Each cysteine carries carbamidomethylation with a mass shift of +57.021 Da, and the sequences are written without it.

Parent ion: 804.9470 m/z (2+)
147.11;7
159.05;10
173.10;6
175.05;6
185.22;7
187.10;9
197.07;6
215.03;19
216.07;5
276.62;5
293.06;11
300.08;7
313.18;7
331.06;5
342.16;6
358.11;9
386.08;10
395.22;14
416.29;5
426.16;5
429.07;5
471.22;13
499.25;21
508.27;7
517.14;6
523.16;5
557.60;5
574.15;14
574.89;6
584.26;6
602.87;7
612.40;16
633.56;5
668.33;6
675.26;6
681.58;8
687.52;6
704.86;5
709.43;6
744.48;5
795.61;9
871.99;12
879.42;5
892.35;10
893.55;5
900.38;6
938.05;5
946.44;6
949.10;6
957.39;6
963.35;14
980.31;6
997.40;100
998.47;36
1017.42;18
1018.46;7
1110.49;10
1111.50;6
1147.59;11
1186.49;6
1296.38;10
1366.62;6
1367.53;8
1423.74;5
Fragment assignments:
175.05	y1 +R
900.38	y8
997.40	y9 +P
1110.49	y10 +I
1296.38	y11 +W
1367.53	y12 +A
313.18	b4
612.40	b6 +WI
709.43	b7 +P
980.31	y9-NH3
471.22	a5
584.26	a6
499.25	b5 or y9 2+
795.61	parent-H2O 2+
159.05	imm(W)
998.47	y9 iso1
1111.50	y10 iso1
Peptide: LAGAWIPGQAENLLR
How sure: confident
Runners-up: -
Chemical formula: C73H117N21O20
Calculated mass: 1607.8784 Da
Precursor error: +0.7 ppm
Organism: Filifactor alocis

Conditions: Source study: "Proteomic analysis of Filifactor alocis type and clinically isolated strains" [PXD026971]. Source organism: Filifactor alocis. Conditions of this sample: material: cells; medium: fastidious anaerobe agar; time: 3 days; extract: tryptic digest (PreOmics iST). Proteolysis: trypsin. Instrument: Orbitrap Fusion, HCD. Fragment m/z values are accurate only to about 0.5.